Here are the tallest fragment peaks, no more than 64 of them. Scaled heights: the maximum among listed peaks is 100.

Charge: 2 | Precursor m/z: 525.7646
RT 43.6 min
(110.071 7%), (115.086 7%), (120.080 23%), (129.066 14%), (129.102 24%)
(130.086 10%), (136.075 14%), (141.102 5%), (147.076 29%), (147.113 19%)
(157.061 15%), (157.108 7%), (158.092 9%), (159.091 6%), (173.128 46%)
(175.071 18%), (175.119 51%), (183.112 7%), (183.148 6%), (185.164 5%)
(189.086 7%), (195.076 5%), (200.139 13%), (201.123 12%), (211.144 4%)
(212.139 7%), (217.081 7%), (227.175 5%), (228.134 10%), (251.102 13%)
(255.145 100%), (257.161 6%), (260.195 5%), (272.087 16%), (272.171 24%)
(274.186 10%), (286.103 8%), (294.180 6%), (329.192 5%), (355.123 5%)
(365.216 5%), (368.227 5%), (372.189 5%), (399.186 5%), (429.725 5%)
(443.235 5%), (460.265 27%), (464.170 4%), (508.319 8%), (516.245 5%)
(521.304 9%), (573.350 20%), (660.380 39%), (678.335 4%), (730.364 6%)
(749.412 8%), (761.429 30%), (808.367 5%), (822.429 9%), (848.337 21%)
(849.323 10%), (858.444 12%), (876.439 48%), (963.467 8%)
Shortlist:
1) SSDTSLWVR	99%
Modifications: none
Error: +0.5 ppm
Share of listed intensity explained: 34%
Species: Homo sapiens
Order not shown by the fragments: none
Identified fragments:
y1: 175.12
y2: 274.19
y3: 460.27
y4: 573.35
y5: 660.38
y6: 761.43
b2: 175.07
y1-H2O: 157.11
y1-NH3: 158.09
y2-NH3: 257.16
y3-NH3: 443.24
y7-H2O: 858.44
y7-H2O++: 429.73
b2-H2O: 157.06
b3-H2O: 272.09
a2: 147.08
immonium W: 159.09

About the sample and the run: Taxon: Homo sapiens. Conditions of this sample: clinical group: histologically normal; time: adult; material: CD8+ T cells; extract: basic reversed-phase peptide fractionation; method: basic reversed-phase fractionation, LTQ Orbitrap Elite; fraction: 07. Cleaved with trypsin. Acquired with HCD fragmentation.